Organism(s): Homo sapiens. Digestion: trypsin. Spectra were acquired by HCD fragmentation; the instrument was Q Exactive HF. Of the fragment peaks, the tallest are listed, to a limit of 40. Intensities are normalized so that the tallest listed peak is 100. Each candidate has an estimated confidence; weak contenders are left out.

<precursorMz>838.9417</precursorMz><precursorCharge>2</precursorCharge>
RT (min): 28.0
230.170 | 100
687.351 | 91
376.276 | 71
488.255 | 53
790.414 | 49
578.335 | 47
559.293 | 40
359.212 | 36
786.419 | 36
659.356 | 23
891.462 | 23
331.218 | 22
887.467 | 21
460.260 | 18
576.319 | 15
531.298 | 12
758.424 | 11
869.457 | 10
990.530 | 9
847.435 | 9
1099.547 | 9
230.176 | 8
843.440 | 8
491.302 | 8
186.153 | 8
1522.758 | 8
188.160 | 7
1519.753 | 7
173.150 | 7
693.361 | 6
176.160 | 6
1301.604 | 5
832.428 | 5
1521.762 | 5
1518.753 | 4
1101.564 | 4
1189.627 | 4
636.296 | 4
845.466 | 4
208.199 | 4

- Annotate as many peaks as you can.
  376.276 -> y1 +K(+229.16) | 491.302 -> y2 +D | 578.335 -> y3 +S | 693.361 -> y4 +D | 790.414 -> y5 +P | 891.462 -> y6 +T | 990.530 -> y7 +V | 1189.627 -> y9 +AQ | 359.212 -> b1 +(+229.16)-E | 488.255 -> b2 +E | 559.293 -> b3 +A | 687.351 -> b4 +Q | 786.419 -> b5 +V | 887.467 -> b6 +T | 1099.547 -> b8 +PD | 1301.604 -> b10 +SD | 1101.564 -> y8-NH3 | 869.457 -> b6-H2O | 331.218 -> a1 | 460.260 -> a2 | 531.298 -> a3 | 659.356 -> a4 | 758.424 -> a5 | 230.170 -> tag ion

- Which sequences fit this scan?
  (+229.16)-EEAQVTPDSDK(+229.16) (prob. 0.99)

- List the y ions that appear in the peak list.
  y1, y2, y3, y4, y5, y6, y7 and y9.

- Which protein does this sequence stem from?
  Filamin-B (FLNB, O75369), residues 301 to 311.